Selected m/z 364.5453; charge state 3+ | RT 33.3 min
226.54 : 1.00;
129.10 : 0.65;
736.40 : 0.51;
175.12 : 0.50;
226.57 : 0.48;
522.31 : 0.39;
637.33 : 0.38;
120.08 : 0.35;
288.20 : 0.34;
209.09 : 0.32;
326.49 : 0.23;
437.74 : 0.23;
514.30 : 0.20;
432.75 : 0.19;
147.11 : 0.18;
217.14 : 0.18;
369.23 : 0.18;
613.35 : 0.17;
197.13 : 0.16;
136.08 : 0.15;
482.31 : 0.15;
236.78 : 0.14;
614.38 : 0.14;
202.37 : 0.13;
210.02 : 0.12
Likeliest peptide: LNKVDSFLR
Probability correct: 99%
Other candidates: none
Modifications: none; Calculated monoisotopic mass: 1090.6135 Da; Matched intensity: 36%; Cleavages seen: 6 of 8; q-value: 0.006; Protein: Cytochrome P450 (FOMPIDRAFT_1118911, S8EBB4)
Annotated peaks:
| m/z | ion |
|---|---|
| 175.12 | y1 |
| 288.20 | y2 |
| 522.31 | y4 |
| 637.33 | y5 |
| 736.40 | y6 |
| 432.75 | y7²⁺ |
| 120.08 | immonium F |

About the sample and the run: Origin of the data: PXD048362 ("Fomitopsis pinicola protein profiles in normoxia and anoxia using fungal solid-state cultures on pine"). Organism(s): Fomitopsis pinicola. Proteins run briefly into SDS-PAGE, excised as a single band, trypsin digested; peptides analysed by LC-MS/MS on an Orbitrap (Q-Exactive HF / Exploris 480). Proteins were subjected to digestion with trypsin. Mass spectrometer: Orbitrap Exploris 480.